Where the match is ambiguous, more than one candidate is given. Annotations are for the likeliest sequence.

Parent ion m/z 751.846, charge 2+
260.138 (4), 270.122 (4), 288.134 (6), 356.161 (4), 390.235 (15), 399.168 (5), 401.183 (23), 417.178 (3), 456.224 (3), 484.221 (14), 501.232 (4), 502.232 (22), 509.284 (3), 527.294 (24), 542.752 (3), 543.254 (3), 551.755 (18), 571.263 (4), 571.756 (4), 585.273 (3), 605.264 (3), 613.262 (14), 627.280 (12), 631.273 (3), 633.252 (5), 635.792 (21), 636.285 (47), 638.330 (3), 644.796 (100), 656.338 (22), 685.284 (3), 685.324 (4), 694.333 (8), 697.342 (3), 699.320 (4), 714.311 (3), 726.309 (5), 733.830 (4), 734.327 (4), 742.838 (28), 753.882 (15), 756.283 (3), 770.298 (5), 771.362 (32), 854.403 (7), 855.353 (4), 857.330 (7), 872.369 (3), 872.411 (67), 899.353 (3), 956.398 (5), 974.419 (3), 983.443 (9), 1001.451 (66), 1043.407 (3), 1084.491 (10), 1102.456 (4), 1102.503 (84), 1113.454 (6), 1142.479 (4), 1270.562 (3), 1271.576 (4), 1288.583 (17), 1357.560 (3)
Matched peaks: 390.235 [y4+] | 527.294 [y5+] | 656.338 [y6+] | 771.362 [y7+] | 872.411 [y8+] | 694.333 [y12++] | 631.273 [b5+] | 1113.454 [b9+] | 509.284 [y5-H2O+] | 638.330 [y6-H2O+] | 854.403 [y8-H2O+] | 685.324 [y12-H2O++] | 613.262 [b5-H2O+] | 714.311 [b6-H2O+] | 742.838 [p-H2O++]
Suggested sequence: DIWTDTDQ[+0.9840]HGSVK
Confidence: confident, 99%
Modifications: deamidation on Q8
Chemical formula: C64H95N17O25
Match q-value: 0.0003
Neutral mass: 1501.677 Da

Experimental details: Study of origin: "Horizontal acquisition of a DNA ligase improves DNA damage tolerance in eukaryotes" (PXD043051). Origin (species): Adineta vaga. Sample conditions: material: whole animal soluble protein extract. Digestion protease: trypsin. Instrument used: timsTOF Pro.